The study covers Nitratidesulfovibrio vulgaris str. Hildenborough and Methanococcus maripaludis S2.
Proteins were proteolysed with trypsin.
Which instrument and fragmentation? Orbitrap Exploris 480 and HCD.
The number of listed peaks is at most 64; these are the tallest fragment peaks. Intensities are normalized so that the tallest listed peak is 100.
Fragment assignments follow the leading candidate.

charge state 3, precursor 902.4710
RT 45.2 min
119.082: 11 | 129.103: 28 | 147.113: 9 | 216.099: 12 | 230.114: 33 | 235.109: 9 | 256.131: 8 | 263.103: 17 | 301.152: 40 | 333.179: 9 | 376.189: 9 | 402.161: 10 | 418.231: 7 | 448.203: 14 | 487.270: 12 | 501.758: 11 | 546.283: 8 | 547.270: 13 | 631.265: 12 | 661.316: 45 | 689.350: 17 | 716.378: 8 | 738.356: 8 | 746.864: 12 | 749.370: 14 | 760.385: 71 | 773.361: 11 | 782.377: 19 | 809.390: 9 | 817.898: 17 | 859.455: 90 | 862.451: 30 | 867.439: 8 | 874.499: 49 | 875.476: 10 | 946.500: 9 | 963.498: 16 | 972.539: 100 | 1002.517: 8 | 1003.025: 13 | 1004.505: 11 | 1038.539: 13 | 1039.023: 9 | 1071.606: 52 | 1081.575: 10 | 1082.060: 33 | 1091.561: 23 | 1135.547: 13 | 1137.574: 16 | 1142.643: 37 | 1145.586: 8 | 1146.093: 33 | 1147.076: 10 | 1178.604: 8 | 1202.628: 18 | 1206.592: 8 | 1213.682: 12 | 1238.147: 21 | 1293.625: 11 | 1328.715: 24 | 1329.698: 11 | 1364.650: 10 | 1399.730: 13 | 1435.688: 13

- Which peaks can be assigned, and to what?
  147.11 y1, 333.18 y3, 448.20 y4, 547.27 y5, 661.32 y6, 760.39 y7, 859.46 y8, 972.54 y9, 1071.61 y10, 1142.64 y11, 1213.68 y12, 1328.72 y13, 1399.73 y14, 263.10 b2, 376.19 b3, 749.37 b6, 862.45 b7, 963.50 b8, 1091.56 b10, 546.28 b10 2+, 1178.60 b11, 689.35 b13 2+, 746.86 b14 2+, 782.38 b15 2+, 817.90 b16 2+, 867.44 b17 2+, 129.10 y1-H2O, 301.15 b5-NH3 2+, 1002.52 b9-H2O, 501.76 b9-H2O 2+, 738.36 b14-NH3 2+, 809.39 b16-NH3 2+, 235.11 a2, 216.10 internal SQ, 230.11 internal TGA, 402.16 internal SQAD, 487.27 internal IKNM

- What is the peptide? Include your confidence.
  {"DFIKNMITGASQADAAVLVVNVDDAK": "99%"}

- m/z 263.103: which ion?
  What appears at m/z 263.103 is b2, namely the first 2 residues (DF), charge 1+.

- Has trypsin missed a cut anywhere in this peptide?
  1 found, after K4.